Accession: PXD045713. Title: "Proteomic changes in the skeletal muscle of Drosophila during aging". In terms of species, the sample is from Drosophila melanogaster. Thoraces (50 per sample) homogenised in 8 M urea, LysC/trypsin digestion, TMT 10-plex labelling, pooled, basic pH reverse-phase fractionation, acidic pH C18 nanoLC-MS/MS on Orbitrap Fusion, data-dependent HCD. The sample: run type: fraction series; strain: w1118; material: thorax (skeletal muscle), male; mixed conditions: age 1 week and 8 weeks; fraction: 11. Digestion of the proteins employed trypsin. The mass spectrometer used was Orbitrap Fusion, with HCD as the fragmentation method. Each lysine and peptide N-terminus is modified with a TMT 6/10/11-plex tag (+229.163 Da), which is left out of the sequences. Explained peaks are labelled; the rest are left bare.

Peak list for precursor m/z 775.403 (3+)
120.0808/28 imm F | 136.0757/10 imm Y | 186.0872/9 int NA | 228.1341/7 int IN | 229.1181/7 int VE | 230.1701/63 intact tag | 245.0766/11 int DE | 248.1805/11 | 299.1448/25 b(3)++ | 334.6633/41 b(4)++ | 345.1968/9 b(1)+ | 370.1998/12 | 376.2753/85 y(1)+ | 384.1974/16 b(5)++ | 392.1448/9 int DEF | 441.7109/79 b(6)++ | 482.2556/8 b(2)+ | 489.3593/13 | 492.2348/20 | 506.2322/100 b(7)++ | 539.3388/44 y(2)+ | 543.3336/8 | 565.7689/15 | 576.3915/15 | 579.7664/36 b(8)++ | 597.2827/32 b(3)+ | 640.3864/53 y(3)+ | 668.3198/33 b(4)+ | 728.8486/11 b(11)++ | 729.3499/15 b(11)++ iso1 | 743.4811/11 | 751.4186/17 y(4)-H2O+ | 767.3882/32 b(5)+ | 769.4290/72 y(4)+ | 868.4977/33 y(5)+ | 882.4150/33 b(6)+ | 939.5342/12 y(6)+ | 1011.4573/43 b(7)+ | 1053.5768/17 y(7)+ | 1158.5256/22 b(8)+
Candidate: DHDAVDEFINAVETYK
Chance of being right: 0.90
Close rivals: none found
Theoretical neutral mass: 2323.1738 Da; Bond coverage: 15 of 15; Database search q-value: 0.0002; Protein: Activity-regulated cytoskeleton associated protein 2 (Arc2, Q7JV70); Organism: Drosophila melanogaster; Observed mass: 2323.187 Da